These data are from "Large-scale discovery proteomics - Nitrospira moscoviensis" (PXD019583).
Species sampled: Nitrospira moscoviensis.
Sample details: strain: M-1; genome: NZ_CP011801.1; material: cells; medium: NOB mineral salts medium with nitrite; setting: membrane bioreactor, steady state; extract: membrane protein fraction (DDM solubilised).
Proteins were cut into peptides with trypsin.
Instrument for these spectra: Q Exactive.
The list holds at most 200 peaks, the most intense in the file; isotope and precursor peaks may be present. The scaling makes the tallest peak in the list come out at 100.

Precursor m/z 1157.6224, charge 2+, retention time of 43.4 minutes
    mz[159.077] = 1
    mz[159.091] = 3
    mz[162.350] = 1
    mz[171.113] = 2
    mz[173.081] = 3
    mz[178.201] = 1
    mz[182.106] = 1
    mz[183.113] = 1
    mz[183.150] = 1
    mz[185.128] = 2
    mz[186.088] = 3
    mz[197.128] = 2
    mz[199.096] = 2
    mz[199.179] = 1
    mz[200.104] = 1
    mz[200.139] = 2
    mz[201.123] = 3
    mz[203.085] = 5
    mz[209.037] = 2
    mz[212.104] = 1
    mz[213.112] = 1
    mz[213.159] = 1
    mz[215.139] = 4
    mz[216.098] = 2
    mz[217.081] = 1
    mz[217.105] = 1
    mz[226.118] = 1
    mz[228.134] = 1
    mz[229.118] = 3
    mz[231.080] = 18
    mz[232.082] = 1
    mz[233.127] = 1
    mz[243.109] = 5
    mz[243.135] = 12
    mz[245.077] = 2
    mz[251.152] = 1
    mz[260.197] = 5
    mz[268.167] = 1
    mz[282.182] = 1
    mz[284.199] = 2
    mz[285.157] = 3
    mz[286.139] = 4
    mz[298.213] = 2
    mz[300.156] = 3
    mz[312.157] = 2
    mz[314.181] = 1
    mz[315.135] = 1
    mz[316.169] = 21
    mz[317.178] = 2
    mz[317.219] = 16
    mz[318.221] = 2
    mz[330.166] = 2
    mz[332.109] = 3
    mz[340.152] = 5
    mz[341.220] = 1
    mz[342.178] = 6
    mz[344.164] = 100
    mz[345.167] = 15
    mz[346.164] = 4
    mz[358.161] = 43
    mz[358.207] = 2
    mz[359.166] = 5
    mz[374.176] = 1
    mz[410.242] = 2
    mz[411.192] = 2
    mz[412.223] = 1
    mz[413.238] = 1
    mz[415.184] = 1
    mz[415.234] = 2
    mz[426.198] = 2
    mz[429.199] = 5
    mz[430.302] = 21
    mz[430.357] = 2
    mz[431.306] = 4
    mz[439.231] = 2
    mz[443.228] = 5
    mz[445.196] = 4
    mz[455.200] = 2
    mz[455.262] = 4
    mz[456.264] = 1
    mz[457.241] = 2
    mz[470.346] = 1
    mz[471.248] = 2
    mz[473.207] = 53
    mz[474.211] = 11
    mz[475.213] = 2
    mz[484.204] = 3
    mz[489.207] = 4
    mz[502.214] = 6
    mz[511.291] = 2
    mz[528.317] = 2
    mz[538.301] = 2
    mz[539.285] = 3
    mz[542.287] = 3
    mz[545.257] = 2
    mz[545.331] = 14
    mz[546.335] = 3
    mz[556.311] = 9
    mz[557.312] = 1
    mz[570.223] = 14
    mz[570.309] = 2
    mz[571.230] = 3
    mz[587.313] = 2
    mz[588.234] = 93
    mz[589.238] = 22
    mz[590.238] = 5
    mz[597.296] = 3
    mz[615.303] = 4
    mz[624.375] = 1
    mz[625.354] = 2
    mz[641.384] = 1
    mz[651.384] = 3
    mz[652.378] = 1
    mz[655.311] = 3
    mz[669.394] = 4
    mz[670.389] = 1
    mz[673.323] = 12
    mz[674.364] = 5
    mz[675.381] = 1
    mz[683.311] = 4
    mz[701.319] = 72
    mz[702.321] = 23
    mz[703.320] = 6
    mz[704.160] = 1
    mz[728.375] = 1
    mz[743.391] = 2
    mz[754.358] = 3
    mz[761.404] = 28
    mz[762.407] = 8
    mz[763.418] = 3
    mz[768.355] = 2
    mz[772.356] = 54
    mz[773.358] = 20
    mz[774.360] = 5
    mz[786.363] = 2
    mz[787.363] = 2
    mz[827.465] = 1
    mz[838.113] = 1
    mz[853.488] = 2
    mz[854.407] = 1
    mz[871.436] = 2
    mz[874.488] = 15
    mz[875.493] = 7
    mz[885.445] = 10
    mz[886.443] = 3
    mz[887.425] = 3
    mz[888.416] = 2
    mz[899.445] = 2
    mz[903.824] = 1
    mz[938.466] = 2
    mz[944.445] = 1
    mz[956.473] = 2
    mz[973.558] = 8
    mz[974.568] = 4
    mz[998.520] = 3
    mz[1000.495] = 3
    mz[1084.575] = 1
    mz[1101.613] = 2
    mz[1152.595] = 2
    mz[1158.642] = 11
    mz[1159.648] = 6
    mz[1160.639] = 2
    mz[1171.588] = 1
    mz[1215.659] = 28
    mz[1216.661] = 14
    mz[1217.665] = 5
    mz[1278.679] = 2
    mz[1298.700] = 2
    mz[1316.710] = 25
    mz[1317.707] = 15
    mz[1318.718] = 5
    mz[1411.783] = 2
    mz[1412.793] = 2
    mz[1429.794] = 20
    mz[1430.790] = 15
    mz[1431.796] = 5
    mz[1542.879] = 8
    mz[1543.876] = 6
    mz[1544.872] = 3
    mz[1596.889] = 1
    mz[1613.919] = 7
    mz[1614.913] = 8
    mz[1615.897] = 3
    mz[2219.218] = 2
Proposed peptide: [Formyl]-AMLEDIAILTGGQVISEDLGIK
Estimated probability: 0.90
Modifications: formylation on the N-terminus
Precursor mass error: +7.1 ppm
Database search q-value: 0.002
From protein: Chaperonin GroEL (groEL, A0A0K2G9S5)
Residues: 286-307
Protein's organism: Nitrospira moscoviensis
Order not fixed by the main ion series: A1-M2, S16-E17, I21-K22
Fragment annotation:
m/z 344.164: b3
m/z 588.234: b5
m/z 701.319: b6
m/z 772.356: b7
m/z 473.207: b4
m/z 358.161: LED internal
m/z 761.404: y7
m/z 1215.659: y12
m/z 1316.710: y13
m/z 702.321: b6 isotope
m/z 589.238: b5 isotope
m/z 316.169: a3
m/z 430.302: y4
m/z 1429.794: y14
m/z 773.358: b7 isotope
m/z 231.080: b2
m/z 317.219: y3
m/z 874.488: y8
m/z 1430.790: y14 isotope
m/z 1317.707: y13 isotope
m/z 345.167: b3 isotope
m/z 545.331: y5
m/z 1216.661: y12 isotope
m/z 570.223: b5-H2O
m/z 243.135: LE internal
m/z 673.323: a6
m/z 474.211: b4 isotope
m/z 885.445: b8
m/z 762.407: y7 isotope
m/z 1614.913: y16 isotope
m/z 1542.879: y15
m/z 973.558: y9
m/z 875.493: y8 isotope
m/z 1613.919: y16
m/z 342.178: GGQV internal
m/z 1543.876: y15 isotope
m/z 703.320: b6 2nd isotope
m/z 774.360: b7 2nd isotope
m/z 429.199: EDIA internal
m/z 260.197: y2
m/z 243.109: GGQ internal
m/z 1431.796: y14 2nd isotope
m/z 1318.718: y13 2nd isotope
m/z 203.085: a2
m/z 359.166: LED internal isotope
m/z 340.152: LED-H2O internal
m/z 590.238: b5 2nd isotope
m/z 1217.665: y12 2nd isotope
m/z 215.139: LT internal
m/z 974.568: y9 isotope
m/z 445.196: ISED internal
m/z 431.306: y4 isotope
m/z 683.311: b6-H2O
m/z 286.139: DLG internal
m/z 763.418: y7 2nd isotope
m/z 546.335: y5 isotope
m/z 285.157: GQV internal
m/z 300.156: DIA internal
m/z 886.443: b8 isotope
m/z 571.230: b5-H2O isotope
m/z 201.123: IS internal
m/z 332.109: SED internal
m/z 186.088: GQ internal
m/z 1544.872: y15 2nd isotope
m/z 229.118: DI internal
m/z 998.520: b9
m/z 298.213: IAI internal
m/z 1412.793: y14-H2O isotope
m/z 245.077: ED internal
m/z 312.157: ISE-H2O internal
m/z 1101.613: y10
m/z 197.128: LT-H2O internal
m/z 330.166: ISE internal
m/z 471.248: LEDI internal
m/z 455.200: b4-H2O
m/z 1411.783: y14-H2O
m/z 185.128: IA internal
m/z 216.098: TGG internal
m/z 1298.700: y13-H2O
m/z 171.113: LG internal
m/z 743.391: y7-H2O
m/z 475.213: b4 2nd isotope
m/z 284.199: LGI internal
m/z 318.221: y3 isotope
m/z 200.139: QV-CO internal
m/z 228.134: QV internal
m/z 232.082: b2 isotope
m/z 1596.889: y16-NH3
m/z 413.238: DIAI internal
m/z 415.184: EDLG internal
m/z 159.077: TG internal
m/z 183.113: IS-H2O internal
m/z 374.176: MLE internal
m/z 213.159: VI internal
m/z 341.220: QVI internal
m/z 217.081: SE internal